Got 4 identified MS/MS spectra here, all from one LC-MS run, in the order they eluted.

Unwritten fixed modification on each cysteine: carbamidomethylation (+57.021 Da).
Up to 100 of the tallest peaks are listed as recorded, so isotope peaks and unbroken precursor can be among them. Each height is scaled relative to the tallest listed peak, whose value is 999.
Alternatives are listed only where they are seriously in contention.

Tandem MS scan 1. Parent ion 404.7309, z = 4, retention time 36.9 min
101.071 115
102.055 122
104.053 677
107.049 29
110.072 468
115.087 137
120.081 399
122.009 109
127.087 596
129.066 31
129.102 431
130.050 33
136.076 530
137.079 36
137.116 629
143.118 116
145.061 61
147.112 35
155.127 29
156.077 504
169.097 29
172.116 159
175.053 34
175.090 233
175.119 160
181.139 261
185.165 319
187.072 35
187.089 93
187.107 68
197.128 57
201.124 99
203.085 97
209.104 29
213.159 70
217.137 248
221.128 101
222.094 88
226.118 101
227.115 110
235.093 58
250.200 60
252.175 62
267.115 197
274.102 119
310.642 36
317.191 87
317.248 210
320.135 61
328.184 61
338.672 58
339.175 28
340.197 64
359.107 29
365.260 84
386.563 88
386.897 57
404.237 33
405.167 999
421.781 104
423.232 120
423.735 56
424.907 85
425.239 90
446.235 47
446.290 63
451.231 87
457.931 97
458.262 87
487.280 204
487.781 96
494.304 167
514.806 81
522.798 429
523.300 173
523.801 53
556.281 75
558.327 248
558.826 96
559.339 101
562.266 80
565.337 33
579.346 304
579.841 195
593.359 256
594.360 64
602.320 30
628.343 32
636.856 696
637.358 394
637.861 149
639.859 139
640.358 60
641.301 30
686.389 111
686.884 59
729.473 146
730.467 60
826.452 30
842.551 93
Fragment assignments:
102.055 immonium E
104.053 immonium M
175.119 y1
217.137 a2
317.191 y3
328.184 int(LVD)
386.563 y11 3+
386.897 y11 3+ isotope
423.232 y8 2+
423.735 y8 2+ isotope
424.907 y12 3+
425.239 y12 3+ isotope
446.235 y4
457.931 y13 3+
458.262 y13 3+ isotope
487.280 y9 2+
487.781 y9 2+ isotope
522.798 y10 2+
523.300 y10 2+ isotope
523.801 y10 2+ 2nd isotope
579.346 y11 2+
602.320 y6
628.343 y12-NH3 2+
636.856 y12 2+
637.358 y12 2+ isotope
637.861 y12 2+ 2nd isotope
686.389 y13 2+
Potential peptides:
1. MLVDLAKSRGVEAAR (prob. 99%)

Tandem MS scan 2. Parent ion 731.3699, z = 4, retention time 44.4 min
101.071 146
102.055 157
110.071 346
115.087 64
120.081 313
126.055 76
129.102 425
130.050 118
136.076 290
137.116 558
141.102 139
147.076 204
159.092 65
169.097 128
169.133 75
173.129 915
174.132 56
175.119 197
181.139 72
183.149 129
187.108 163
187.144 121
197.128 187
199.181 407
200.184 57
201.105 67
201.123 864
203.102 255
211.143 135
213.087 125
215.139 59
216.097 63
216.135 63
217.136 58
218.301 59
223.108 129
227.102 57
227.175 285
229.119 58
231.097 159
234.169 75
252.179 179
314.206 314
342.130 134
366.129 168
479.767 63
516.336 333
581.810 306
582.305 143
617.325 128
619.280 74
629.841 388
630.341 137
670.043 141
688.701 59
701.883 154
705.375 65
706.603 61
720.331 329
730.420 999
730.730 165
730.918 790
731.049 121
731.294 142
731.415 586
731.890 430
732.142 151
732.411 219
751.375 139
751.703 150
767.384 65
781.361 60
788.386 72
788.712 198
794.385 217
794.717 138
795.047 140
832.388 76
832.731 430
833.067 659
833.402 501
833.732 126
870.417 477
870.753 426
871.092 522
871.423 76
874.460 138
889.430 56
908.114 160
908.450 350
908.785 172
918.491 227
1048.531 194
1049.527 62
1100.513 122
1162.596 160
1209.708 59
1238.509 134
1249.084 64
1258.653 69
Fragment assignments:
102.055 immonium E
110.071 immonium H
173.129 a2
174.132 a2 isotope
175.119 y1
201.123 b2
216.097 y4-NH3 2+
314.206 b3
619.280 y6
629.841 y12 2+
630.341 y12 2+ isotope
720.331 y7
751.375 y22 3+
751.703 y22 3+ isotope
794.385 y23 3+
794.717 y23 3+ isotope
795.047 y23 3+ 2nd isotope
832.731 y24 3+
833.067 y24 3+ isotope
833.402 y24 3+ 2nd isotope
833.732 y24 3+ 3rd isotope
870.417 y25 3+
870.753 y25 3+ isotope
871.092 y25 3+ 2nd isotope
871.423 y25 3+ 3rd isotope
908.114 y26 3+
908.450 y26 3+ isotope
908.785 y26 3+ 2nd isotope
918.491 y18 2+
1048.531 y10
1049.527 y10 isotope
1258.653 y12
Potential peptides:
1. SLIIDEGEDDLGRGGHPLSKITGNSGER (prob. 90%)

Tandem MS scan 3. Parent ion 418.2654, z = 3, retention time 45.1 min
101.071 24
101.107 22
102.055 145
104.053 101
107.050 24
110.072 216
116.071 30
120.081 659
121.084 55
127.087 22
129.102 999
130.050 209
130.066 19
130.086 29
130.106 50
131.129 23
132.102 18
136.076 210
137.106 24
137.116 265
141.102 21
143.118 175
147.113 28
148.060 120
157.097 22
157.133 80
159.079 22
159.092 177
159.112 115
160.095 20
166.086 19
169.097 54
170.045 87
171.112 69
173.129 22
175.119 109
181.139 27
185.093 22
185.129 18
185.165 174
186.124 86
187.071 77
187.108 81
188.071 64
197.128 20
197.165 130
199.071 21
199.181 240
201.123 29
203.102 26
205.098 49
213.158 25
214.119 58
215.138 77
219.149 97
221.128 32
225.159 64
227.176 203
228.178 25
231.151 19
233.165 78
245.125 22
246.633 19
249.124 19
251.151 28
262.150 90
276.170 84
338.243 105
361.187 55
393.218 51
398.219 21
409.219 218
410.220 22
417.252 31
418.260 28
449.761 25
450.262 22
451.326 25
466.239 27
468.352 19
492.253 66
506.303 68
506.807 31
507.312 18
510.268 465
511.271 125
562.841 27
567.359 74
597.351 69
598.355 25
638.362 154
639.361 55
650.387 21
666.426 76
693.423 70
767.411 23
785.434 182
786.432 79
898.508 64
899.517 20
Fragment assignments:
101.107 a1
120.081 immonium F
121.084 immonium F isotope
175.119 y1
225.159 b2-NH3
245.125 y2-NH3
246.633 y4-H2O 2+
262.150 y2
338.243 b3-NH3
393.218 y6 2+
409.219 y3
410.220 y3 isotope
449.761 y7 2+
450.262 y7 2+ isotope
451.326 b4-NH3
468.352 b4
492.253 y4-H2O
506.303 y8 2+
506.807 y8 2+ isotope
507.312 y8 2+ 2nd isotope
510.268 y4
511.271 y4 isotope
562.841 y9 2+
638.362 y5
639.361 y5 isotope
767.411 y6-H2O
785.434 y6
786.432 y6 isotope
898.508 y7
899.517 y7 isotope
Potential peptides:
1. KLLLFKTFSR (prob. 99%)

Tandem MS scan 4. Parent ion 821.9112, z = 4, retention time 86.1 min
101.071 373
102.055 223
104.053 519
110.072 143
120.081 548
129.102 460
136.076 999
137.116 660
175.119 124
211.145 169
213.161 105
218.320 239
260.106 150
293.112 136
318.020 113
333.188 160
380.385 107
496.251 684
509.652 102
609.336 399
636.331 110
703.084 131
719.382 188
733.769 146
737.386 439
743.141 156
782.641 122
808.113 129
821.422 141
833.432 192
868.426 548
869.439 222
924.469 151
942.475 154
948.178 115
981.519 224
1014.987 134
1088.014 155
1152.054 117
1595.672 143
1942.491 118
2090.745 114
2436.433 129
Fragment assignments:
101.071 immonium Q
102.055 immonium E
104.053 immonium M
120.081 immonium F
136.076 immonium Y
175.119 y1
260.106 int(MQ)
293.112 int(YE)
333.188 y3
496.251 y4
609.336 y5
719.382 y6-H2O
868.426 y7
981.519 y8
1014.987 b17-NH3 2+
1152.054 b19 2+
Potential peptides:
1. KFTYRGVDLDQLLDMSYEQLMQLYSAR as its M+1 isotope (prob. 90%)

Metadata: In terms of species, the sample is from Homo sapiens. Sample conditions: strain: MCF-7; material: cell lysate; method: SILAC, Q Exactive; silac pair: MCF-7 vs MCF-7 control. Peptides were produced with trypsin as the protease. The peptide ions were fragmented by HCD.